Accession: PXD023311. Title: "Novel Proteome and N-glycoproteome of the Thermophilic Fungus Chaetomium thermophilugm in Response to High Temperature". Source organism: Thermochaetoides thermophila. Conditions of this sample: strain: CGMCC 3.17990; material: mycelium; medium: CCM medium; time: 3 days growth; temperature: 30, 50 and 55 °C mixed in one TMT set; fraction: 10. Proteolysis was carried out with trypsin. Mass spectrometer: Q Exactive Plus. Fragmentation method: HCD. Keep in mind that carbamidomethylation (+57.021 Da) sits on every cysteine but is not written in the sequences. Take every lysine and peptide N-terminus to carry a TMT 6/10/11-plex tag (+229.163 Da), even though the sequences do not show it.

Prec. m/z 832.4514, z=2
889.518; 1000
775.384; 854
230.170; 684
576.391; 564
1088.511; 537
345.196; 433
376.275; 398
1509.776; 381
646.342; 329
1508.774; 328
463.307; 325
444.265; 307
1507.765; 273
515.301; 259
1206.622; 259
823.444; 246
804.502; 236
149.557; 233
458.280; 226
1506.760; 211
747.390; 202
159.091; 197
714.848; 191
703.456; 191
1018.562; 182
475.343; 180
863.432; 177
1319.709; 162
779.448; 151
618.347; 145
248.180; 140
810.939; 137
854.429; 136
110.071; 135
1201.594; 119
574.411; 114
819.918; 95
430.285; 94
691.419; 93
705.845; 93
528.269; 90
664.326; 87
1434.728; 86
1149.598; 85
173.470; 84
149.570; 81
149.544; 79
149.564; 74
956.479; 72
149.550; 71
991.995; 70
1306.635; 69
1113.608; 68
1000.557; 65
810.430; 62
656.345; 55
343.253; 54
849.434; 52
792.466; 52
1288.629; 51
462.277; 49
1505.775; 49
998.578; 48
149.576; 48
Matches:
#1 DLGMEPTDISK: 99%
PTMs: only the fixed ones; Formula: C66[13C]8H124N14[15N]2O24S; Monoisotopic mass: 1662.8904 Da; Mass error: -1.3 ppm; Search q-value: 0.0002; Source protein: NADH dehydrogenase (Ubiquinone)-like protein (CTHT_0048740, G0SB35); Protein positions: 320-330; Species: Chaetomium thermophilum
Interpreted peaks:
376.275: y1 +K
463.307: y2 +S
576.391: y3 +I
691.419: y4 +D
792.466: y5 +T
889.518: y6 +P
1018.562: y7 +E
1149.598: y8 +M
1206.622: y9 +G
1319.709: y10 +L
345.196: b1 +D
458.280: b2 +L
515.301: b3 +G
646.342: b4 +M
775.384: b5 +E
1088.511: b8 +PTD
1201.594: b9 +I
1288.629: b10 +S
1000.557: y7-H2O
854.429: b6-H2O
430.285: a2
618.347: a4
747.390: a5
823.444: precursor-H2O++
230.170: whole tag